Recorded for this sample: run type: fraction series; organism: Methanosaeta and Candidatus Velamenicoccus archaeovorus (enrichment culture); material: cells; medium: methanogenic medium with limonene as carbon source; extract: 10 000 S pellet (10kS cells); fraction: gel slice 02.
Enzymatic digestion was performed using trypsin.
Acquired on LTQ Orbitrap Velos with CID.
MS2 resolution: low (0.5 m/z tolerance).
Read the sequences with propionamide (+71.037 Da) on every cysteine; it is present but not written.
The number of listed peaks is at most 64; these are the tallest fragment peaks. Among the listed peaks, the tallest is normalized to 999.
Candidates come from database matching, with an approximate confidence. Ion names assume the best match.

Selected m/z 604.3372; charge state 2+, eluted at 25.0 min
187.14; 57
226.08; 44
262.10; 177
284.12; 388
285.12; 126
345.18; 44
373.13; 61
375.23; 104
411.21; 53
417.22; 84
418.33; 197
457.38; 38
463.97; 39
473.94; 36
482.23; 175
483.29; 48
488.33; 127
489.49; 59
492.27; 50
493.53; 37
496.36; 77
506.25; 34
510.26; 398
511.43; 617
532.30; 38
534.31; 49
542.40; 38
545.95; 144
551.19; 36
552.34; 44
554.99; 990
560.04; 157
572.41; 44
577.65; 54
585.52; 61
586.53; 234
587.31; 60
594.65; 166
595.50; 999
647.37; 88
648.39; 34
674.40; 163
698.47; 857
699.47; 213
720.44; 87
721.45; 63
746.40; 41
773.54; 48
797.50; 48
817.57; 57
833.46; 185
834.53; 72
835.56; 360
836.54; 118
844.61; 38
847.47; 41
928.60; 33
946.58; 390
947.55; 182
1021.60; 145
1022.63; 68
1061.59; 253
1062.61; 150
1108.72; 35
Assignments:
m/z 262.10: y2 +DK
m/z 375.23: y3 +I
m/z 488.33: y4 +L
m/z 698.47: y6 +PI
m/z 835.56: y7 +H
m/z 418.33: y7(2+)
m/z 1021.60: y9 +GE
m/z 511.43: y9(2+)
m/z 1108.72: y10 +S
m/z 554.99: y10(2+)
m/z 187.14: b2 +VS
m/z 373.13: b4 +GE
m/z 510.26: b5 +H
m/z 720.44: b7 +PI
m/z 833.46: b8 +L
m/z 417.22: b8(2+)
m/z 946.58: b9 +I
m/z 1061.59: b10 +D
m/z 817.57: y7-H2O
m/z 545.95: y10-H2O(2+)
m/z 226.08: b3-H2O
m/z 492.27: b5-H2O
m/z 928.60: b9-H2O
m/z 345.18: a4
m/z 482.23: a5
m/z 595.50: prec-H2O(2+)
m/z 699.47: y6 13C
m/z 834.53: b8 13C
m/z 836.54: y7 13C
m/z 1022.63: y9 13C
m/z 1062.61: b10 13C
Proposed sequence: VSGEHPILIDK
How sure: 99%
Alternative assignments: none close
Mods: none | Molecular formula: C54H90N14O17 | Theoretical neutral mass: 1206.6608 Da | Mass error: -0.8 ppm | Matched intensity: 73% | Bond coverage: 8 of 10 | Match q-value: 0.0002 | Residues whose order the peaks leave open: G3-E4, P6-I7